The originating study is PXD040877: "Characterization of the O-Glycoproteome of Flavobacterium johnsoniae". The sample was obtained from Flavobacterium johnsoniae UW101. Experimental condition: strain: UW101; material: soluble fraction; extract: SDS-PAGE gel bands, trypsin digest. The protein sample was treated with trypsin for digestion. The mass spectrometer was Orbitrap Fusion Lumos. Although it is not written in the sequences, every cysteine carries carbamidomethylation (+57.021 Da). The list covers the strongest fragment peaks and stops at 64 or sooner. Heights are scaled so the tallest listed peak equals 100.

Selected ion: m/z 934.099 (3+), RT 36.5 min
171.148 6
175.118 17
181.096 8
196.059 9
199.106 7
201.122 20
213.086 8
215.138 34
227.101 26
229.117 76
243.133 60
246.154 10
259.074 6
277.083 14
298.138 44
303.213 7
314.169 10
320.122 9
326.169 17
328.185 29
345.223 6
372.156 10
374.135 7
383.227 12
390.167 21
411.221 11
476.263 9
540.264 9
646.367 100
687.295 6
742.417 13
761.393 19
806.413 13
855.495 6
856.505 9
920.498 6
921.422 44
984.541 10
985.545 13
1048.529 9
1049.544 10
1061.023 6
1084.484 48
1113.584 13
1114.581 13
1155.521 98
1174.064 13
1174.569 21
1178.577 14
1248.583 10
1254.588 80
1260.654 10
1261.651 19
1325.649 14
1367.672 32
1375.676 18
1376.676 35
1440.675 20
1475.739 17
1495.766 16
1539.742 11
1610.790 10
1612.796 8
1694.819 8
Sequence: IEM[Oxidation]PEALENM[Oxidation]DKIVAYCDGLMVAR (near certain)
PTMs: oxidation on M3 and oxidation on M10
Share of listed intensity explained: 60%
Bond coverage: 16 of 23
Protein match: Pyruvate kinase (Fjoh_1141, A5FKV1)
Location: 223-246
Order taken from the database: I1-E2, P4-A6, L7-M10, G19-L20
Ions assigned:
ion	m/z
y1+	175.118
PE-CO internal	199.106
a2+	215.138
PE internal	227.101
b2+	243.133
y2+	246.154
EM[Oxidation]-H2O internal	259.074
EM[Oxidation] internal	277.083
PEA internal	298.138
EAL internal	314.169
b3-CH4SO+	326.169
y3+	345.223
b3-H2O+	372.156
EM[Oxidation]P internal	374.135
b3+	390.167
PEAL internal	411.221
y4+	476.263
PEALE internal	540.264
y6+	646.367
b6+	687.295
y7+	761.393
y8+	921.422
y9+	1084.484
y10+	1155.521
y11+	1254.588
y12+	1367.672
y13+	1495.766
y14+	1610.790